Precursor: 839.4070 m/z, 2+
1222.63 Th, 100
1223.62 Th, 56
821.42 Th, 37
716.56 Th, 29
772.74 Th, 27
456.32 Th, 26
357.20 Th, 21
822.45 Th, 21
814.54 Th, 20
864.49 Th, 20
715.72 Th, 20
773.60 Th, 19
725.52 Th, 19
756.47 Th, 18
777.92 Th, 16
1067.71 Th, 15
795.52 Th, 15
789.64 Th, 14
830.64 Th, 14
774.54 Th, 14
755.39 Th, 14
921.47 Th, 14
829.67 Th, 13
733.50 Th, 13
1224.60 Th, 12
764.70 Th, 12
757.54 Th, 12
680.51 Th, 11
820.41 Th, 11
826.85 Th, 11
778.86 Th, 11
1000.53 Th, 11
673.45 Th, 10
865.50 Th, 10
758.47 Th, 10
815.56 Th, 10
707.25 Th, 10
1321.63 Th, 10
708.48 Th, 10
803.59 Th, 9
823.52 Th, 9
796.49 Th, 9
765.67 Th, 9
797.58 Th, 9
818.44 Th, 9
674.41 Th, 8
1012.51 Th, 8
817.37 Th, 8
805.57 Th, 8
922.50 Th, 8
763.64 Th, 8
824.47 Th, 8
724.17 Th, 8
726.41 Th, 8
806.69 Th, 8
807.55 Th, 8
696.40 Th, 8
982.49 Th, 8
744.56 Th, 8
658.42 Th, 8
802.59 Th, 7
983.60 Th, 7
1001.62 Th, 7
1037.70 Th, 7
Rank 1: DIQVPNFPADETKGF
How sure: 90%
Mods: none | Theoretical neutral mass: 1676.8046 Da | Explained intensity: 34% | Species: Homo sapiens | Residues the ladder does not order: D1-I2, P5-F7, P8-A9, D10-F15
Annotation: {"696.40": "y6", "864.49": "y8", "1222.63": "y11", "1321.63": "y12", "725.52": "y13++", "357.20": "b3", "456.32": "b4", "814.54": "b7", "982.49": "b9", "830.64": "precursor-H2O++", "815.56": "b7 13C", "865.50": "y8 13C", "1223.62": "y11 13C"}

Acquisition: This sample is of Homo sapiens origin. Experimental condition: strain: MCF-10A; material: cells, GFP-CELF1 immunoprecipitate gel band; genotype: overexpression of GFP-tagged wild-type CELF1; extract: chymotrypsin digest. Protein cleavage by chymotrypsin. Instrument: Orbitrap Fusion Lumos (fragmentation by CID). Expect fragment mass errors of up to 0.5 m/z.